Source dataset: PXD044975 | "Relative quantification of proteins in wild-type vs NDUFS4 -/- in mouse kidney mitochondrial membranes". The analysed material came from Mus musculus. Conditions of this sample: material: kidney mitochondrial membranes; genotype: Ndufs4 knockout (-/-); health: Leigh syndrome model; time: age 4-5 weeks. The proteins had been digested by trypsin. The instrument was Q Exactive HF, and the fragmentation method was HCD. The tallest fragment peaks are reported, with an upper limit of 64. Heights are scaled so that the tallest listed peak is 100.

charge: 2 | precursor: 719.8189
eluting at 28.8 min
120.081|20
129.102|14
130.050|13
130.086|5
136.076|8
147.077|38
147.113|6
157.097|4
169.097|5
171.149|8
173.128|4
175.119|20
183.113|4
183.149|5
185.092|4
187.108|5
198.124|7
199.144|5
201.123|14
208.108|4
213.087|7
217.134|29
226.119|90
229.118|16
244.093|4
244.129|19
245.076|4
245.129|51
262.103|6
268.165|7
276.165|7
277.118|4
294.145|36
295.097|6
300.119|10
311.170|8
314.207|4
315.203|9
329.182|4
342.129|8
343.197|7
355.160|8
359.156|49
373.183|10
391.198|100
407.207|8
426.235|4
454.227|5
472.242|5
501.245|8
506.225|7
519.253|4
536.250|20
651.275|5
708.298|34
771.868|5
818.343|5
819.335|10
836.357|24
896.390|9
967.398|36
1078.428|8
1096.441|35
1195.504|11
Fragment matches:
mz,ion
175.119,y1 +R
276.165,y2 +T
407.207,y3 +M
536.250,y4 +E
651.275,y5 +D
708.298,y6 +G
836.357,y7 +Q
967.398,y8 +M
1096.441,y9 +E
1195.504,y10 +V
244.129,b3 +GSV
343.197,b4 +V
472.242,b5 +E
818.343,y7-H2O
819.335,y7-NH3
1078.428,y9-H2O
226.119,b3-H2O
454.227,b5-H2O
315.203,a4
Leading candidate: GSVVEMQGDEMTR (very strong, 99%)
Mods: none
Intensity explained: 38%
Bonds covered: 10 of 12
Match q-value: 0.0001
Protein match: Isocitrate dehydrogenase [NADP] cytoplasmic (Idh1, O88844)
Observed mass: 1437.623 Da
Order not shown by the fragments: G1-V3